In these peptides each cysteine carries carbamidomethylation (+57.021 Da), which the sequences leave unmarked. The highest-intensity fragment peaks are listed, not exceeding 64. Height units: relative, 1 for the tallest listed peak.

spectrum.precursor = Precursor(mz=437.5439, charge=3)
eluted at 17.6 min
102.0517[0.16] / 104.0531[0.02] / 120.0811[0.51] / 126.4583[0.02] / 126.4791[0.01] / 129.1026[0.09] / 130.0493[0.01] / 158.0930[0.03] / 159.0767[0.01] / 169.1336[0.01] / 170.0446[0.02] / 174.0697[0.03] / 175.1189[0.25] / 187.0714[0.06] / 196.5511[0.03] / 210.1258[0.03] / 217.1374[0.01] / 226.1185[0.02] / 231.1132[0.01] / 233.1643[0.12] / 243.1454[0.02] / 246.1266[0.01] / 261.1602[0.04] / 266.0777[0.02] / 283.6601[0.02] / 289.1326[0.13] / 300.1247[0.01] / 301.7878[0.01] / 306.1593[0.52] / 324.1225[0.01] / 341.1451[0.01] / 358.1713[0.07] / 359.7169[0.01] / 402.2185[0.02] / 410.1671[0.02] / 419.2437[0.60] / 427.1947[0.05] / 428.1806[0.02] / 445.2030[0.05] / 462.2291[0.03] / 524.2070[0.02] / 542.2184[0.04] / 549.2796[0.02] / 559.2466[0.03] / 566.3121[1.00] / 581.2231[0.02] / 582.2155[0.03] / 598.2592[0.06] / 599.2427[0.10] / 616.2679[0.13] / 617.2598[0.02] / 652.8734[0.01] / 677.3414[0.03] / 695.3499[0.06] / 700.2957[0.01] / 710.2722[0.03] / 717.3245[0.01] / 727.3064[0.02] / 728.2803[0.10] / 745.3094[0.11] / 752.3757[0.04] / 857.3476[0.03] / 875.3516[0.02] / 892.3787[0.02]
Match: KNDSNGEFIMR [firm, 99%]
Modifications: none | Formula: C54H87N17O19S | Calculated monoisotopic mass: 1309.6085 Da | Intensity explained: 86% | Cleavages seen: 9 of 10 | Observed mass: 1309.610 Da | Order taken from the database: K1-N2
Peak identities: 104.0531 imm(M); 120.0811 imm(F); 158.0930 y1-NH3; 159.0767 internal-GE-CO; 175.1189 y1; 187.0714 internal-GE; 210.1258 y3²⁺; 226.1185 b2-NH3; 233.1643 internal-FI-CO; 243.1454 b2; 261.1602 internal-FI; 283.6601 y4²⁺; 289.1326 y2-NH3; 300.1247 b6-NH3²⁺; 306.1593 y2; 341.1451 b3-NH3; 358.1713 b3; 402.2185 y3-NH3; 419.2437 y3; 427.1947 b4-H2O; 428.1806 b4-NH3; 445.2030 b4; 542.2184 b5-NH3; 549.2796 y4-NH3; 559.2466 b5; 566.3121 y4; 598.2592 b6-H2O; 599.2427 b6-NH3; 616.2679 b6; 677.3414 y5-H2O; 695.3499 y5; 727.3064 b7-H2O; 728.2803 b7-NH3; 745.3094 b7; 752.3757 y6; 875.3516 b8-NH3; 892.3787 b8

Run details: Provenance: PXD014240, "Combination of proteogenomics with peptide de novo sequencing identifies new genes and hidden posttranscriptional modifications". The sample under study is from Sordaria macrospora. Experimental condition: strain: R19027 (wild type); genotype: wild type; genome: PRJNA391581; material: mycelium; time: 7 days; medium: BMM liquid medium; method: trypsin digestion, pH 8. Digest: trypsin.